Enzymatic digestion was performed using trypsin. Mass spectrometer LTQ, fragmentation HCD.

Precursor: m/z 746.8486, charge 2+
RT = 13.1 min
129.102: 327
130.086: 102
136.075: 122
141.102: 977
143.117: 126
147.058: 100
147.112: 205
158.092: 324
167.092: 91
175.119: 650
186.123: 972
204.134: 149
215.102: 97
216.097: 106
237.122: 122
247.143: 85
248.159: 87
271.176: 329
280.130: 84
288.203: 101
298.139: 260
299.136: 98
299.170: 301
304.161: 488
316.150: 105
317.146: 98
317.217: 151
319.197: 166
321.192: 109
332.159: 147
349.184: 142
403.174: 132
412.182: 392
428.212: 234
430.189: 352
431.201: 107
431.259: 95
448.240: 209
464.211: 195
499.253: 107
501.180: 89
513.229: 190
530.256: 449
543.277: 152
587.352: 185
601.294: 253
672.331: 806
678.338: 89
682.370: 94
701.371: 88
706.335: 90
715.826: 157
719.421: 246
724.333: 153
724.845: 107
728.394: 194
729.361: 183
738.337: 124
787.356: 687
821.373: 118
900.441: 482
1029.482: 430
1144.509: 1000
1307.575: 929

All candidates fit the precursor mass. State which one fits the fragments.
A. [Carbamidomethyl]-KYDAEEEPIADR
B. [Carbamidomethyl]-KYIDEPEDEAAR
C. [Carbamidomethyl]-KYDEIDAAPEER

C, that is, [Carbamidomethyl]-KYDEIDAAPEER. Series b and y, matched ions: 7 for A, 7 for B and 15 for C.

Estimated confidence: strong, 90%
Matched peaks:
- 1144.51: y10+
- 186.12: b1+
- 1307.58: y11+
- 672.33: y6+
- 787.36: y7+
- 175.12: y1+
- 304.16: y2+
- 900.44: y8+
- 530.26: y4+
- 1029.48: y9+
- 158.09: y1-NH3+
- 298.14: int(APE)
- 601.29: y5+
- 464.21: b3+
- 513.23: y4-NH3+
- 332.16: b2-NH3+
- 349.18: b2+
- 738.34: prec-NH3++
- 136.08: imm. Y
- 821.37: b6+
- 321.19: a2+
- 706.34: b5+
- 280.13: int(APE-H2O)